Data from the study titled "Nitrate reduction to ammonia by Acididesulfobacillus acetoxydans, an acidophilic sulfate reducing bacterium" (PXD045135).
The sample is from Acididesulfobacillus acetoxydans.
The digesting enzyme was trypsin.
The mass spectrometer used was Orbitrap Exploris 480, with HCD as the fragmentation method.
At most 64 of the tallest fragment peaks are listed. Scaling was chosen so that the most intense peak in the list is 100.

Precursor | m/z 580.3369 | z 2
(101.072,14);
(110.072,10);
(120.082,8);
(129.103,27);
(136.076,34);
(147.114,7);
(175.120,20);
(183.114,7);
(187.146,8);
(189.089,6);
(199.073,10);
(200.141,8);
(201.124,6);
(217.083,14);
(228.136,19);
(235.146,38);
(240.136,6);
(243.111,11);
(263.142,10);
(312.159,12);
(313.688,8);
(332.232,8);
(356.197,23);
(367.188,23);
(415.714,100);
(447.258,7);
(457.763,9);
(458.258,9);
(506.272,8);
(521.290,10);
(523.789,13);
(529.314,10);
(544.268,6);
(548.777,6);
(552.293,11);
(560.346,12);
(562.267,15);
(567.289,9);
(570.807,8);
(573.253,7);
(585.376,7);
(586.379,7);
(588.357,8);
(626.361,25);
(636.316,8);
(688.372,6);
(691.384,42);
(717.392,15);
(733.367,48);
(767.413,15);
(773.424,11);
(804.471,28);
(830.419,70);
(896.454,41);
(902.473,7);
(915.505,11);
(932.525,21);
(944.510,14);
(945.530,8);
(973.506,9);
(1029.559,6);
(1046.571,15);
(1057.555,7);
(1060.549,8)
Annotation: 101.072 -> Imm-Q | 129.103 -> y1-18 | 147.114 -> y1 | 200.141 -> a2 | 228.136 -> b2 | 332.232 -> y3 | 356.197 -> b3 | 447.258 -> y4 | 457.763 -> y8-18(2+) | 458.258 -> y8-17(2+) | 523.789 -> y9(2+) | 560.346 -> y5 | 691.384 -> y6 | 804.471 -> y7 | 915.505 -> y8-17 | 932.525 -> y8 | 1029.559 -> y9-17 | 1046.571 -> y9
Leading candidate: INQIMLDGKK (very likely)
Formula: C50H90N14O15S
Monoisotopic mass: 1158.6431 Da
Precursor error: +13.9 ppm
Matched intensity: 28%
Bond coverage: 8 of 9
Protein match: Small ribosomal subunit protein uS7 (rpsG, A0A8S0XVA0)
Protein's organism: Acididesulfobacillus acetoxydans
Precursor neutral mass: 1158.659 Da
Specificity: one end was not made by the enzyme
Residues whose order the peaks leave open: G8-K9